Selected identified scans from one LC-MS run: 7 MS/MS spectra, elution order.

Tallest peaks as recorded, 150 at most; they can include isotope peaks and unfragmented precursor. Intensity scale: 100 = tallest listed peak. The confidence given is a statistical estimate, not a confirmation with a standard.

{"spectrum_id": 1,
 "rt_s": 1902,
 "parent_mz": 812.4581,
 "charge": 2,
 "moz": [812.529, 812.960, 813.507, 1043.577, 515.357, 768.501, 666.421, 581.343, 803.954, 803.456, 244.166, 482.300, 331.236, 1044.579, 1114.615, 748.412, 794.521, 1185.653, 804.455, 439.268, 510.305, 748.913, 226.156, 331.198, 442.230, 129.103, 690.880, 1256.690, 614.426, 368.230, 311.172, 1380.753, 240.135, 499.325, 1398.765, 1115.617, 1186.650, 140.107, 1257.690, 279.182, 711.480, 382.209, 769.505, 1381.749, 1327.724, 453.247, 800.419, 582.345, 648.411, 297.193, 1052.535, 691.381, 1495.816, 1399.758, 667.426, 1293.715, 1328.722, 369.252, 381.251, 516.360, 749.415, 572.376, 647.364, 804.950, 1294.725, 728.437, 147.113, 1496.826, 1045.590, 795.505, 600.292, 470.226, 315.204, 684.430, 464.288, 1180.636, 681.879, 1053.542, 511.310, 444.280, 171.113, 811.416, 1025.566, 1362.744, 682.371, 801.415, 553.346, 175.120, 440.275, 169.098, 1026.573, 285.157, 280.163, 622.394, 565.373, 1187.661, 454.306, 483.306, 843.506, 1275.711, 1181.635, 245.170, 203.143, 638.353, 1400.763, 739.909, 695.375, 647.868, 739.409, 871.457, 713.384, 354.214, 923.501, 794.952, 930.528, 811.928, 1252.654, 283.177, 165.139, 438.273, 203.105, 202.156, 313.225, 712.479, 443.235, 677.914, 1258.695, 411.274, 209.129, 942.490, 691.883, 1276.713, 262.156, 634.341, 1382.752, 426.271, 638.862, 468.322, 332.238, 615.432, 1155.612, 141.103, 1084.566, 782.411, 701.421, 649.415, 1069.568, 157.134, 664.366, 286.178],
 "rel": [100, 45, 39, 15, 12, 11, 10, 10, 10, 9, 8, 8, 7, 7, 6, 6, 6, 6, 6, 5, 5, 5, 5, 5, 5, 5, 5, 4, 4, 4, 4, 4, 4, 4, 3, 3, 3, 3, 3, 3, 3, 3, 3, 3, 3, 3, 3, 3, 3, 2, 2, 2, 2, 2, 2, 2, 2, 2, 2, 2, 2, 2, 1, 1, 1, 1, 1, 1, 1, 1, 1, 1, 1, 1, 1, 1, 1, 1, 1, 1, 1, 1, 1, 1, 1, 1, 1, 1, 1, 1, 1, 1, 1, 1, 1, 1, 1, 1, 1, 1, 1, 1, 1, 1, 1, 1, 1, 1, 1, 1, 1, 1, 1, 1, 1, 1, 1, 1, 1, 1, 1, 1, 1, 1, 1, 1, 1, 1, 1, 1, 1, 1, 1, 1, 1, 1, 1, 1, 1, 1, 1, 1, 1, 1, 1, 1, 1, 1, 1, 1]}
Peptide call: KPAAAAAP(ox)GTAEKLSPK - 0.90
Elemental formula: C71H122N20O23
Share of listed intensity explained: 42%
Backbone bonds with an ion: 14 of 16
Stretches of unproven order: G9-A11
Annotated peaks:
1043.577  y10
581.343  b7
803.954  prec-H2O++ isotope
803.456  prec-H2O++
244.166  y2
1044.579  y10 isotope
1114.615  y11
748.412  y16++
1185.653  y12
804.455  prec-H2O++ 2nd isotope
439.268  b5
510.305  b6
748.913  y16++ isotope
226.156  b2
331.198  y3
129.103  y1-H2O
690.880  b15++
1256.690  y13
368.230  b4
311.172  int. PAAA
1380.753  b15
240.135  int. PAA
1398.765  y15
1115.617  y11 isotope
1186.650  y12 isotope
1257.690  y13 isotope
279.182  b3-H2O
382.209  int. PAAAA
1381.749  b15 isotope
1327.724  y14
453.247  b11-H2O++
582.345  b7 isotope
297.193  b3
1052.535  b12
691.381  b15++ isotope
1495.816  y16
1399.758  y15 isotope
1293.715  b14
1328.722  y14 isotope
749.415  y16++ 2nd isotope
572.376  y5
647.364  b14++
804.950  prec-H2O++ 3rd isotope
1294.725  b14 isotope
147.113  y1
1496.826  y16 isotope
1045.590  y10 2nd isotope
1180.636  b13
681.879  b15-H2O++
1053.542  b12 isotope
511.310  b6 isotope
444.280  y4
1025.566  y10-H2O
1362.744  b15-H2O
682.371  b15-NH3++
553.346  a7
440.275  b5 isotope
169.098  int. PA
1026.573  y10-H2O isotope
285.157  int. AAAA
280.163  b3-NH3
1187.661  y12 2nd isotope
1275.711  b14-H2O
1181.635  b13 isotope
245.170  y2 isotope
638.353  b14-H2O++
1400.763  y15 2nd isotope
739.909  b16++ isotope
647.868  b14++ isotope
739.409  b16++
923.501  b11
930.528  y9
1258.695  y13 2nd isotope
411.274  a5
209.129  b2-NH3
691.883  b15++ 2nd isotope
1276.713  b14-H2O isotope
1382.752  b15 2nd isotope
426.271  y4-H2O
141.103  int. PA-CO
701.421  y6
664.366  y14++

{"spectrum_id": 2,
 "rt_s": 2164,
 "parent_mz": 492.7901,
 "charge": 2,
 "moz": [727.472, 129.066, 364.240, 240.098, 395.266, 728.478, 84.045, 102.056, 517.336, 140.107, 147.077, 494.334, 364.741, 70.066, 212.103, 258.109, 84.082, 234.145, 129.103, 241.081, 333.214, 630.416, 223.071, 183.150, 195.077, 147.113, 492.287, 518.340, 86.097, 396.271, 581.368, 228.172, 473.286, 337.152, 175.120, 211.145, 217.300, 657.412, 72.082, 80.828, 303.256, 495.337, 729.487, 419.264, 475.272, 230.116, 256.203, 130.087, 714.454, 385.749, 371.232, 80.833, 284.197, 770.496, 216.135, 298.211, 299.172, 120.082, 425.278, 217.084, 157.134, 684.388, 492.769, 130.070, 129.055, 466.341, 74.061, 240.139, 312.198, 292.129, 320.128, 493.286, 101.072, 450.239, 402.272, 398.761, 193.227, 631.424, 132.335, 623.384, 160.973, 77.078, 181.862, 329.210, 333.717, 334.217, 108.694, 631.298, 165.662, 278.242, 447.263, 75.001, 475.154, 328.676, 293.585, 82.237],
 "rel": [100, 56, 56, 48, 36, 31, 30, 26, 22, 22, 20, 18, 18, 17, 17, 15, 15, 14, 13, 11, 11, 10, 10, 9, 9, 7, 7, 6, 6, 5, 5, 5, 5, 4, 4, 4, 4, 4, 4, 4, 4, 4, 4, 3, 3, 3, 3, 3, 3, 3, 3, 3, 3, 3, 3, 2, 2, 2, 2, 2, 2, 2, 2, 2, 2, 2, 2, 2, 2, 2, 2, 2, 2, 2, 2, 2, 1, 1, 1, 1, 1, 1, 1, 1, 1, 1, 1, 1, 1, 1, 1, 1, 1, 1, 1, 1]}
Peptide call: EQPLK(prop)VSK - 0.90
Elemental formula: C44H77N11O14
Share of listed intensity explained: 71%
Backbone bonds with an ion: 6 of 7
Stretches of unproven order: E1-Q2
Annotated peaks:
727.472  y6
364.240  y6++
240.098  b2-H2O
395.266  int. PLK(prop)
728.478  y6 isotope
84.045  imm E-H2O
102.056  a1
517.336  y4
494.334  int. PLK(prop)V
364.741  y6++ isotope
70.066  imm P
258.109  b2
84.082  imm K-NH3
234.145  y2
129.103  y1-H2O
241.081  b2-NH3
333.214  y3
630.416  y5
183.150  int. PL-CO
147.113  y1
518.340  y4 isotope
86.097  imm L/I
396.271  int. PLK(prop) isotope
581.368  int. PLK(prop)VS
337.152  b3-H2O
211.145  int. PL
72.082  imm V
495.337  int. PLK(prop)V isotope
729.487  y6 2nd isotope
419.264  y7-H2O++
230.116  a2
256.203  int. K(prop)V-CO
130.087  y1-NH3
371.232  int. K(prop)VS
284.197  int. K(prop)V
216.135  y2-H2O
298.211  int. LK(prop)
101.072  imm Q
450.239  b4-H2O
631.424  y5 isotope
334.217  y3 isotope

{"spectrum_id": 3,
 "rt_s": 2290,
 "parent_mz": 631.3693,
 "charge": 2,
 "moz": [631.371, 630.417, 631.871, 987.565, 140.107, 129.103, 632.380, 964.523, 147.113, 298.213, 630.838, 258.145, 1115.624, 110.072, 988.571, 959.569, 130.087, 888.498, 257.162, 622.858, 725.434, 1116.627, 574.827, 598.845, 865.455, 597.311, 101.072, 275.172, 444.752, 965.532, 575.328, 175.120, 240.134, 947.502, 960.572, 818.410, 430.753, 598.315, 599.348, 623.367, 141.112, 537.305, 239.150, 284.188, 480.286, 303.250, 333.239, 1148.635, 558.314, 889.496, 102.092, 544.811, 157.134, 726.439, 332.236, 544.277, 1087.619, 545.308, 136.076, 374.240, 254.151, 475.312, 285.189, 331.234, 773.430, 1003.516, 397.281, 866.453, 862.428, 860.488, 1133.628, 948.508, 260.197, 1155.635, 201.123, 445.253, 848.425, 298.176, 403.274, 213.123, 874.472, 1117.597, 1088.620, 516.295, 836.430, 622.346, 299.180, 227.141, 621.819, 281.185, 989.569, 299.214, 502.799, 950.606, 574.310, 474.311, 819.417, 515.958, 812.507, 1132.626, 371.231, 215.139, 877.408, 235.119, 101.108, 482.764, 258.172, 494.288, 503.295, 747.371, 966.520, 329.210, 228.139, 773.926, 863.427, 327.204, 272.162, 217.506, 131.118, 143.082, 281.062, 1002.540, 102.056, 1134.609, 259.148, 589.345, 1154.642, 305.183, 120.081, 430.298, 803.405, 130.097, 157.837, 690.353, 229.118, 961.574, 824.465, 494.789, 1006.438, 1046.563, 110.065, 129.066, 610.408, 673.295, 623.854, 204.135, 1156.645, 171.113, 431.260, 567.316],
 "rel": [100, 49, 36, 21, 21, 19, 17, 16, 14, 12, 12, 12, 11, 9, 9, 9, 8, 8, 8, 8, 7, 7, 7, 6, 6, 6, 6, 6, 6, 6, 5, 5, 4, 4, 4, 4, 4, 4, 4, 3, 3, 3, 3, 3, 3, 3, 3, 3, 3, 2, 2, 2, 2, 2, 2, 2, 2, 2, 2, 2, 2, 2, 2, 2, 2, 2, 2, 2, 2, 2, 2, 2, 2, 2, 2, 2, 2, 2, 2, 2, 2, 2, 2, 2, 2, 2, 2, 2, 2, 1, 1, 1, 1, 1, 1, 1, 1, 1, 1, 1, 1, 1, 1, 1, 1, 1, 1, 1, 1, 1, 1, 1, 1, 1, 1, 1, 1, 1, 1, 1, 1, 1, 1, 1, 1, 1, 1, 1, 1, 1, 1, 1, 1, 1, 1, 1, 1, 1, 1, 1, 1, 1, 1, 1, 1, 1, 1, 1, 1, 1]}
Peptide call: IK(prop)VGRDYVQK - 0.90
Elemental formula: C57H96N16O16
Share of listed intensity explained: 58%
Backbone bonds with an ion: 8 of 9
Stretches of unproven order: G4-R5
Annotated peaks:
631.371  prec++
631.871  prec++ isotope
987.565  b8
129.103  y1-H2O
964.523  y8
147.113  y1
298.213  b2
258.145  y2-NH3
1115.624  b9
988.571  b8 isotope
959.569  a8
130.087  y1-NH3
888.498  b7
257.162  y2-H2O
622.858  prec-NH3++
725.434  b6
1116.627  b9 isotope
574.827  y9++
865.455  y7
101.072  imm Q
275.172  y2
444.752  b7++
965.532  y8 isotope
575.328  y9++ isotope
947.502  y8-NH3
960.572  a8 isotope
537.305  y4
1148.635  y9
558.314  b9++
889.496  b7 isotope
726.439  b6 isotope
136.076  imm Y
374.240  y3
397.281  b3
866.453  y7 isotope
948.508  y8-NH3 isotope
445.253  b7++ isotope
848.425  y7-NH3
281.185  b2-NH3
989.569  b8 2nd isotope
299.214  b2 isotope
101.108  imm K
482.764  y8++
494.288  b8++
259.148  y2-NH3 isotope
961.574  a8 2nd isotope
494.789  b8++ isotope
610.408  b5

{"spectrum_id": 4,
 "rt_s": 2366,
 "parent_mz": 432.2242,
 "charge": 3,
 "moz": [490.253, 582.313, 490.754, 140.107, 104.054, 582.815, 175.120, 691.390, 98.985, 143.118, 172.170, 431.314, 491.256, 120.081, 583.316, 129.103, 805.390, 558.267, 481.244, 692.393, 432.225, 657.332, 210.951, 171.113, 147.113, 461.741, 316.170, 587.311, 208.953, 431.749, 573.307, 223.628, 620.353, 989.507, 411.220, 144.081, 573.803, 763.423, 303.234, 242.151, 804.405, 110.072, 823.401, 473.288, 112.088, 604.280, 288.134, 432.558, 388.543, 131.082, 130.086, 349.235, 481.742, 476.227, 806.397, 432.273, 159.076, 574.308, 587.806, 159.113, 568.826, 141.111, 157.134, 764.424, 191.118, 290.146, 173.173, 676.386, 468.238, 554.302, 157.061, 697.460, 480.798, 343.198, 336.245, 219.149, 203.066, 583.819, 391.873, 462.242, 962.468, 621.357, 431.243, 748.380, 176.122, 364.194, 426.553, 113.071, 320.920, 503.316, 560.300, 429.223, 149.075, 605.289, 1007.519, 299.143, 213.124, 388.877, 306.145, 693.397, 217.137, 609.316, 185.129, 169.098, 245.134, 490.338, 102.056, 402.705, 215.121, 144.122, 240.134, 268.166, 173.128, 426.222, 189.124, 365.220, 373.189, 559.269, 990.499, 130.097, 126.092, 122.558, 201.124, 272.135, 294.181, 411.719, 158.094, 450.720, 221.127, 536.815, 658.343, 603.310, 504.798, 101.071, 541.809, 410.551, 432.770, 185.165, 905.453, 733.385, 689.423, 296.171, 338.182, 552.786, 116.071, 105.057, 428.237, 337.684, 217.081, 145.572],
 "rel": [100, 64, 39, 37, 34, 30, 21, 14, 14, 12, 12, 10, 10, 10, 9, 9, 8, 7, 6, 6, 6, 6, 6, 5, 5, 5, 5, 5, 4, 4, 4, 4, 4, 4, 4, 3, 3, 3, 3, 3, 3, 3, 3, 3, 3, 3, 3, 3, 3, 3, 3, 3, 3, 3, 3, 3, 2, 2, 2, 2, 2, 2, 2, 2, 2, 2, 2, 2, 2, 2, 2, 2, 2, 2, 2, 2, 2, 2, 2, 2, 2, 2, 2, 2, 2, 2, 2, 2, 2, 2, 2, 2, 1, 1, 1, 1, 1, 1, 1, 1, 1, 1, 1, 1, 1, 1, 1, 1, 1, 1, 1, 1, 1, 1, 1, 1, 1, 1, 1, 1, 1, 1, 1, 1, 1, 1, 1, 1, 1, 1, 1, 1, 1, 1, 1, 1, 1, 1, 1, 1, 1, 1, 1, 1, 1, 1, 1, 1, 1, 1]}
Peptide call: MK(prop)GTFVERDR - 0.90
Elemental formula: C55H91N17O17S
Share of listed intensity explained: 59%
Backbone bonds with an ion: 8 of 9
Stretches of unproven order: V6-E7
Annotated peaks:
490.253  y8++
582.313  y9++
490.754  y8++ isotope
104.054  imm M
582.815  y9++ isotope
175.120  y1
491.256  y8++ 2nd isotope
120.081  imm F
583.316  y9++ 2nd isotope
558.267  y4-NH3
481.244  y8-H2O++
432.225  prec+++
657.332  y5-NH3
461.741  y7++
316.170  b2
573.307  y9-H2O++
223.628  y3++
411.220  y6++
242.151  int. K(prop)G
804.405  y6-NH3
112.088  imm R-NH3
604.280  b5-NH3
288.134  int. GTF-H2O
432.558  prec+++ isotope
388.543  y9+++
131.082  int. GT-CO
481.742  y8-H2O++ isotope
159.076  int. GT
290.146  y2
343.198  int. K(prop)GT
583.819  y9++ 3rd isotope
462.242  y7++ isotope
962.468  y8-NH3
176.122  y1 isotope
426.553  prec-NH3+++
429.223  y3-NH3
605.289  b5-NH3 isotope
299.143  b2-NH3
388.877  y9+++ isotope
306.145  int. GTF
102.056  imm E
402.705  y6-NH3++
426.222  prec-H2O+++
373.189  b3
559.269  y4-NH3 isotope
272.135  y2-H2O
411.719  y6++ isotope
158.094  y1-NH3
905.453  y7-NH3
105.057  imm M isotope
428.237  y3-H2O
337.684  y5++

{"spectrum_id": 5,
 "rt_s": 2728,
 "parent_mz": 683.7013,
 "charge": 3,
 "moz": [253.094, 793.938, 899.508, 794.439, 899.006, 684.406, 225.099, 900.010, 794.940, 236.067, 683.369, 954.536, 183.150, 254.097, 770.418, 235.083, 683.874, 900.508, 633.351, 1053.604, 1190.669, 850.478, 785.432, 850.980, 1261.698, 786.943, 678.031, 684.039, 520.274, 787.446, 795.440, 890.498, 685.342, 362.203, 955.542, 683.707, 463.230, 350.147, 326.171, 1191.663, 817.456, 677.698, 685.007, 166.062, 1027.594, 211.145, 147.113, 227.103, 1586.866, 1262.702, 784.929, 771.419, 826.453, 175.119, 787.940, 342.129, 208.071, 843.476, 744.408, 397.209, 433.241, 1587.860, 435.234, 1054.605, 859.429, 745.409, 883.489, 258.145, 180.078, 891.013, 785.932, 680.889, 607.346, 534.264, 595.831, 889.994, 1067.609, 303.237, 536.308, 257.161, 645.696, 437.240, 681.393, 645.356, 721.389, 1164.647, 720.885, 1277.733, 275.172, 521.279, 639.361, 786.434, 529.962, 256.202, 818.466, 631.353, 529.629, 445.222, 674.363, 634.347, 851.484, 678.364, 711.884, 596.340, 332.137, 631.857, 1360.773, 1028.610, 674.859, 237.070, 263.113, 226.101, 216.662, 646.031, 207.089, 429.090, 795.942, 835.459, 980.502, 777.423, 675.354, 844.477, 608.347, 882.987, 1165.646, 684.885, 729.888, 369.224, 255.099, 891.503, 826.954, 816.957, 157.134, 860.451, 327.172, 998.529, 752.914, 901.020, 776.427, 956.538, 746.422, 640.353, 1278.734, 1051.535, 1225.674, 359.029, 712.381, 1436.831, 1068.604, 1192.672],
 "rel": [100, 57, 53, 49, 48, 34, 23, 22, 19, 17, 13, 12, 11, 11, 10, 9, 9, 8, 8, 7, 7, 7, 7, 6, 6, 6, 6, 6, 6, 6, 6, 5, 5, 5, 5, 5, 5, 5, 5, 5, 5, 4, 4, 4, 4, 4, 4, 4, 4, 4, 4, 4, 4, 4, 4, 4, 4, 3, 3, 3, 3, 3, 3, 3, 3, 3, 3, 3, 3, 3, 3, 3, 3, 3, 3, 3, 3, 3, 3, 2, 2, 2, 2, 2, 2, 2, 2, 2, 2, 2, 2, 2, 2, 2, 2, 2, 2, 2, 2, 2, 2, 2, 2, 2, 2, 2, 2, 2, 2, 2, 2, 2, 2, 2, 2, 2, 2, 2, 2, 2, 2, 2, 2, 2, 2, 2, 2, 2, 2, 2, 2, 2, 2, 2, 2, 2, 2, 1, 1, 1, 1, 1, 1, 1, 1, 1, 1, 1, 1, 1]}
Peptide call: DHPLPEVAHVK(prop)HLSASQK - 0.90
Elemental formula: C91H145N27O27
Share of listed intensity explained: 73%
Backbone bonds with an ion: 16 of 17
Stretches of unproven order: P5-E6
Annotated peaks:
253.094  b2
793.938  y14++
899.508  y16++ isotope
794.439  y14++ isotope
899.006  y16++
225.099  a2
900.010  y16++ 2nd isotope
794.940  y14++ 2nd isotope
954.536  y8
183.150  int. PL-CO
254.097  b2 isotope
770.418  y7
235.083  b2-H2O
900.508  y16++ 3rd isotope
633.351  y6
1053.604  y9
1190.669  y10
850.478  y15++
785.432  y14-NH3++
850.980  y15++ isotope
1261.698  y11
678.031  prec-H2O+++ isotope
520.274  y5
795.440  y14++ 3rd isotope
890.498  y16-NH3++
362.203  y3
955.542  y8 isotope
463.230  b4
350.147  b3
326.171  int. PEV
1191.663  y10 isotope
677.698  prec-H2O+++
211.145  int. PL
147.113  y1
227.103  int. PE
1586.866  y14
1262.702  y11 isotope
784.929  y14-H2O++
771.419  y7 isotope
397.209  int. PEVA
433.241  y4
1587.860  y14 isotope
435.234  a4
1054.605  y9 isotope
859.429  b8
258.145  y2-NH3
785.932  y14-NH3++ isotope
680.889  y12++
607.346  int. PLPEVA
534.264  int. PEVAH
595.831  y10++
889.994  y16-H2O++
536.308  int. PLPEV
257.161  y2-H2O
645.696  y17+++ isotope
437.240  int. PLPE
681.393  y12++ isotope
645.356  y17+++
275.172  y2
521.279  y5 isotope
786.434  y14-NH3++ 2nd isotope
631.353  y11++
445.222  b4-H2O
851.484  y15++ 2nd isotope
678.364  prec-H2O+++ 2nd isotope
332.137  b3-H2O
631.857  y11++ isotope
1360.773  y12
226.101  a2 isotope
646.031  y17+++ 2nd isotope
608.347  int. PLPEVA isotope
255.099  b2 2nd isotope
327.172  int. PEV isotope
956.538  y8 2nd isotope
1192.672  y10 2nd isotope

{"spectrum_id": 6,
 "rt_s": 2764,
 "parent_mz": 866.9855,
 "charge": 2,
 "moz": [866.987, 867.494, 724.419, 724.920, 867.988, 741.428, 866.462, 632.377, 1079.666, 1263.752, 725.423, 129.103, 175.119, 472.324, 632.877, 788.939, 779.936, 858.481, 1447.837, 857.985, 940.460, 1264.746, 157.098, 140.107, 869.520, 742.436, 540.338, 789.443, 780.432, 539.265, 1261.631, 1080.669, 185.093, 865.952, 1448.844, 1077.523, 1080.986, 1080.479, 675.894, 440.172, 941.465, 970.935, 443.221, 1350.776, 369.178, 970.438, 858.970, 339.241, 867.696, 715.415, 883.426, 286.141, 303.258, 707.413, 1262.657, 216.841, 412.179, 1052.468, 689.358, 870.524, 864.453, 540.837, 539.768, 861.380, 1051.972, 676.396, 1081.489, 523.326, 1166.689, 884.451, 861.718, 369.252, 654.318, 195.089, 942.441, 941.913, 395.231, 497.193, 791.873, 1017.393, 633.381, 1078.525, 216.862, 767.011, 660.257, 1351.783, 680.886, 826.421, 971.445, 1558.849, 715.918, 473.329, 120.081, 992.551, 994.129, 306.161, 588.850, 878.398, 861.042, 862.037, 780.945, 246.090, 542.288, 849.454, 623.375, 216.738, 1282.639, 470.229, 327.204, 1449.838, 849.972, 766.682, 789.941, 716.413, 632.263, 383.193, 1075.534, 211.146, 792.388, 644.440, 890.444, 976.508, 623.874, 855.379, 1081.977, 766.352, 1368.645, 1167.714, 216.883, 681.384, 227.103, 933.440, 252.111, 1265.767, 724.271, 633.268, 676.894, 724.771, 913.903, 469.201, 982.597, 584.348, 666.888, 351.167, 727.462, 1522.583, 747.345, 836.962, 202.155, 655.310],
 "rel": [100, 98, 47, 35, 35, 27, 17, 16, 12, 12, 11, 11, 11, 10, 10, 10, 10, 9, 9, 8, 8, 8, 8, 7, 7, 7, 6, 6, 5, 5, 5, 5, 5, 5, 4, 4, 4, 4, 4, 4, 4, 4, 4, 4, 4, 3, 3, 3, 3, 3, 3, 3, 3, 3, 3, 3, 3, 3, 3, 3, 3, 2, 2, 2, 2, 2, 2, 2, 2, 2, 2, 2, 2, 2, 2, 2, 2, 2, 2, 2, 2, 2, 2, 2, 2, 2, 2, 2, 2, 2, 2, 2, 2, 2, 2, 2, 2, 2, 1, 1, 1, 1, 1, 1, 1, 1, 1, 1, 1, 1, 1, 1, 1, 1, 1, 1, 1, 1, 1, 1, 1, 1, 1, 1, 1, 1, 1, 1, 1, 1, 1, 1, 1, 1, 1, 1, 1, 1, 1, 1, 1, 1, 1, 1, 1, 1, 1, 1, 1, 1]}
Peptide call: GVEPSPSPIKPGDIK(prop)R - 0.85
Elemental formula: C77H129N21O24
Share of listed intensity explained: 75%
Backbone bonds with an ion: 11 of 15
Stretches of unproven order: G1-V2, P11-D13, I14-K15
Annotated peaks:
866.987  prec++
867.494  prec++ isotope
724.419  y13++
724.920  y13++ isotope
867.988  prec++ 2nd isotope
741.428  y6
632.377  y11++
1079.666  y9
1263.752  y11
725.423  y13++ 2nd isotope
129.103  a2
175.119  y1
472.324  y3
632.877  y11++ isotope
788.939  y14++
779.936  b15++
858.481  prec-H2O++ isotope
1447.837  y13
857.985  prec-H2O++
1264.746  y11 isotope
157.098  b2
869.520  y7
742.436  y6 isotope
540.338  y9++
789.443  y14++ isotope
780.432  b15++ isotope
1261.631  b13
1080.669  y9 isotope
185.093  int. PS
1448.844  y13 isotope
675.894  y12++
1350.776  y12
369.178  int. PSPS
339.241  int. PIK
715.415  y13-H2O++
286.141  b3
870.524  y7 isotope
864.453  b9
540.837  y9++ isotope
676.396  y12++ isotope
523.326  int. PSPIK
1166.689  y10
654.318  b7
395.231  int. PSPI
633.381  y11++ 2nd isotope
1351.783  y12 isotope
1558.849  b15
715.918  y13-H2O++ isotope
473.329  y3 isotope
992.551  b10
623.375  y11-H2O++
470.229  b5
1449.838  y13 2nd isotope
789.941  y14++ 2nd isotope
383.193  b4
211.146  int. PI
623.874  y11-H2O++ isotope
227.103  int. EP
676.894  y12++ 2nd isotope
982.597  y8
666.888  y12-H2O++

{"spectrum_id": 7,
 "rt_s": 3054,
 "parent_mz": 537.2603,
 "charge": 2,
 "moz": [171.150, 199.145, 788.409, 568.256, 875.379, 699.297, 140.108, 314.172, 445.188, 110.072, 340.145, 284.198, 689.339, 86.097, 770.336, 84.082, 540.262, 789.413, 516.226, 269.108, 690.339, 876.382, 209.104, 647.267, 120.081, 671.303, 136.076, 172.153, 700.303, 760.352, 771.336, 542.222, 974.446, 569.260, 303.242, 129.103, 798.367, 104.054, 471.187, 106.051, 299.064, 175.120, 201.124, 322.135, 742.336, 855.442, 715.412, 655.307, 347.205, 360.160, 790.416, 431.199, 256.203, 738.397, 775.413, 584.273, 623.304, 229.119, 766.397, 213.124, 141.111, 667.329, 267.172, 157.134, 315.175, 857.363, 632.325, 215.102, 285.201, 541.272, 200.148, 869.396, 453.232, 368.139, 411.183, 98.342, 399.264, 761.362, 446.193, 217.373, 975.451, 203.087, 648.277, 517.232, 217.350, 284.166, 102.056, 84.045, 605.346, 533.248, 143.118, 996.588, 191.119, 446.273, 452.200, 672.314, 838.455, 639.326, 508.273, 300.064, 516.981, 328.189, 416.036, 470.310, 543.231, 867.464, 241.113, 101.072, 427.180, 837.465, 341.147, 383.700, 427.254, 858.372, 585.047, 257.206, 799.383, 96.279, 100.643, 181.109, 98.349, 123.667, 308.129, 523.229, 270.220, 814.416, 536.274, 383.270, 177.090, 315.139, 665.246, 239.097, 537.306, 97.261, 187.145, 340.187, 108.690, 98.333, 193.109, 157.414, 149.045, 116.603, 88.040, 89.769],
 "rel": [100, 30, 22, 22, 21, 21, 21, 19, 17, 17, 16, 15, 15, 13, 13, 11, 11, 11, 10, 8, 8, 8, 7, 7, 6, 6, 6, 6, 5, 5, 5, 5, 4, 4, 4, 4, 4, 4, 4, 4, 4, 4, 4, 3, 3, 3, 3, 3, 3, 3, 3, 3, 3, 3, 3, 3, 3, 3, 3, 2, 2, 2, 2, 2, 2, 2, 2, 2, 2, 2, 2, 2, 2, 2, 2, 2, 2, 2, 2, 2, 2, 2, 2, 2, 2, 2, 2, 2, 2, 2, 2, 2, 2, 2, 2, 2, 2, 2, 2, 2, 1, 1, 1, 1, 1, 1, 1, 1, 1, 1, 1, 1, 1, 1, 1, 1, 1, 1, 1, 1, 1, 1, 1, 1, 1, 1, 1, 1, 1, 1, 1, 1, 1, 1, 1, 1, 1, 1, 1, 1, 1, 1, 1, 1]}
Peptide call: VVDLMAHMAS - 0.99
Elemental formula: C45H76N12O14S2
Share of listed intensity explained: 51%
Backbone bonds with an ion: 9 of 9
Stretches of unproven order: none
Annotated peaks:
171.150  a2
199.145  b2
875.379  y8
314.172  b3
445.188  y4
110.072  imm H
340.145  int. MAH
86.097  imm L/I
516.226  y5
269.108  int. HM
876.382  y8 isotope
209.104  int. AH
647.267  y6
172.153  a2 isotope
760.352  y7
974.446  y9
104.054  imm M
471.187  int. MAHM
106.051  y1
201.124  int. DL-CO
742.336  y7-H2O
360.160  int. DLM
431.199  int. DLMA
738.397  a7
229.119  int. DL
766.397  b7
315.175  b3 isotope
857.363  y8-H2O
215.102  int. VD
200.148  b2 isotope
453.232  int. LMAH
411.183  int. AHMA
399.264  a4
761.362  y7 isotope
446.193  y4 isotope
975.451  y9 isotope
203.087  int. MA
517.232  y5 isotope
328.189  int. VDL
241.113  int. HM-CO
427.180  y4-H2O
341.147  int. MAH isotope
383.700  b7++
427.254  b4
858.372  y8-H2O isotope
181.109  int. AH-CO
308.129  y3
177.090  y2
88.040  y1-H2O

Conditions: Sample origin: Homo sapiens. The study asks how pediatric glioma histone H3.3 mutations (K27M, G34R, G34V) affect histone modifications alongside aberrant DNA repair. U2OS cells expressing SNAP-tagged wild-type or mutant H3.3 were extracted, and histone bands were profiled for post-translational modifications by label-free LC-MS/MS, with solvent blanks included. Experimental condition: strain: U2OS; material: cells (histone gel bands from total extract). Digestion protease: trypsin. Mass spectrometer: Q Exactive HF. Fragmentation method: HCD.